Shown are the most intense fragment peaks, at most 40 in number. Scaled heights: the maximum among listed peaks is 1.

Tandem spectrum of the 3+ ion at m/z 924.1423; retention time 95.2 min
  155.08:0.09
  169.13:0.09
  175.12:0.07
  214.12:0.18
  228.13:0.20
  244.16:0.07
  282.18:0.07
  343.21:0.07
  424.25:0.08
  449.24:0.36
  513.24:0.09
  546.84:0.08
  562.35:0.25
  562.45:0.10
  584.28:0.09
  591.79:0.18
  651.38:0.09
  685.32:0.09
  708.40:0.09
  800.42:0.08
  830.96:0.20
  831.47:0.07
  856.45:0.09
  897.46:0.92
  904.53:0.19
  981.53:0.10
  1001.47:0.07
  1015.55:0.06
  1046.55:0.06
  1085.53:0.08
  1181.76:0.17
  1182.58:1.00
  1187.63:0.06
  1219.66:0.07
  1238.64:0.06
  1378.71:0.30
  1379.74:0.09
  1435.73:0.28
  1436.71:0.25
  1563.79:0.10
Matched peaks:
155.08 → GP internal
175.12 → y1
214.12 → b2
228.13 → VQ internal
343.21 → y3
424.25 → PVVGA internal
449.24 → y8++
513.24 → b6
584.28 → b7
591.79 → y11++
685.32 → b8
800.42 → y7
897.46 → y8
1085.53 → y10
1182.58 → y11
1378.71 → y13
1435.73 → y14
1563.79 → y15
Proposed peptide: (carb)-AVQGGGATPVVGAVQGPVPGMPPMTQAPR (90%)
Molecular formula: C119H196N36O36S2
Calculated monoisotopic mass: 2769.4054 Da
Error: -0.1 ppm
Cleavages seen: 13 of 28

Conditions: Source species: Homo sapiens. Sample conditions: strain: NB4; material: cells; medium: RPMI-1640; method: label-free nanoLC-MS/MS, Q Exactive, Top10 HCD. Proteins were subjected to digestion with trypsin. Fragmentation | HCD.